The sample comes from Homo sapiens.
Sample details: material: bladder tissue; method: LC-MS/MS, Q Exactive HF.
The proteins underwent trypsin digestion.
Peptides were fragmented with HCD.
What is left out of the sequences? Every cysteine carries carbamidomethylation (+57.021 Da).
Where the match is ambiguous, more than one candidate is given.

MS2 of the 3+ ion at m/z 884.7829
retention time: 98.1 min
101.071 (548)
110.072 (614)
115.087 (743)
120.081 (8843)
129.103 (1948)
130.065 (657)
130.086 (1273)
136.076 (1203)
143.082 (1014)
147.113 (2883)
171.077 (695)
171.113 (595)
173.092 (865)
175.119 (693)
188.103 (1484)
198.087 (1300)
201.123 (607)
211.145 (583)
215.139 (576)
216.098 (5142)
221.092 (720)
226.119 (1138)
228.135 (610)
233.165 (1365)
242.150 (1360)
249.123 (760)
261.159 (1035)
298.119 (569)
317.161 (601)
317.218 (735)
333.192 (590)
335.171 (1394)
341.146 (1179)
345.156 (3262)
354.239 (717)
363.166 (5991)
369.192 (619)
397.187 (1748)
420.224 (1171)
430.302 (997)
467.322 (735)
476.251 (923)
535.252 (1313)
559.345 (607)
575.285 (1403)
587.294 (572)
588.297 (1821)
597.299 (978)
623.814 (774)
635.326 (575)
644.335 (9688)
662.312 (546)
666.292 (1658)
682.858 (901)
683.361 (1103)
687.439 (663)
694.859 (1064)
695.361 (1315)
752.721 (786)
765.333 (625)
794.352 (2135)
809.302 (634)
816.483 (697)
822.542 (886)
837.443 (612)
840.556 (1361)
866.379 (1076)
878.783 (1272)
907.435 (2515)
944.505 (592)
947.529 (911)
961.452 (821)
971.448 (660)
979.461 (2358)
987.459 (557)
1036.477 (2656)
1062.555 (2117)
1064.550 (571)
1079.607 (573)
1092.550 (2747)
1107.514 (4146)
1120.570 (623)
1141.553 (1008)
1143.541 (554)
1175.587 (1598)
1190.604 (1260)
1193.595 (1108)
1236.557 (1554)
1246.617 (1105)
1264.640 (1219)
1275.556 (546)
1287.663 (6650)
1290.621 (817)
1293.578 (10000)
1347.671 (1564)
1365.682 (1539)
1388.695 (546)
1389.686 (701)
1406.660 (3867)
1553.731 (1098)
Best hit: [Gln->pyro-Glu]-QWVSSGHTLLTATPQDMEKELGIK
Conf.: 99%
PTMs: cyclisation to pyroglutamate on the N-terminus
Chemical formula: C117H186N30O38S
Calculated mass: 2651.3265 Da
Precursor error: +0.1 ppm
Intensity explained: 40%
Bond coverage: 18 of 23
Taxon: Homo sapiens
Precursor neutral mass: 2651.327 Da
Residues whose order the peaks leave open: Q1-W2, S4-H7, G22-I23
Peak identities: 101.07 = immonium Q, 110.07 = immonium H, 129.10 = y1-H2O, 130.09 = y1-NH3, 147.11 = y1, 298.12 = b2, 317.22 = y3, 341.15 = internal-PQD, 369.19 = a3, 397.19 = b3, 430.30 = y4, 559.35 = y5, 587.29 = y10-NH3++, 588.30 = b11-H2O++, 597.30 = b11++, 623.81 = b12-H2O++, 635.33 = y11-H2O++, 644.34 = y11++, 687.44 = y6, 694.86 = y12++, 695.36 = y12++ 13C, 752.72 = y21+++, 765.33 = b7, 816.48 = y7, 837.44 = y15++, 866.38 = b8, 878.78 = prec-H2O+++, 944.51 = y17++, 947.53 = y8, 961.45 = b9-H2O, 979.46 = b9, 1062.56 = y9, 1064.55 = a10, 1092.55 = b10, 1175.59 = b11-H2O, 1190.60 = y10, 1193.60 = b11, 1246.62 = b12-H2O, 1264.64 = b12, 1287.66 = y11, 1347.67 = b13-H2O, 1365.68 = b13
Another precursor seems to contribute: NTFLGEAEIQMDSWK, charge 2, m/z 884.91; its peaks: 216.10 = b2, 333.19 = y2, 363.17 = b3, 420.22 = y3, 476.25 = b4, 535.25 = y4, 662.31 = b6, 666.29 = y5, 794.35 = y6, 907.44 = y7, 1036.48 = y8, 1107.51 = y9, 1236.56 = y10, 1293.58 = y11, 1406.66 = y12, 1553.73 = y13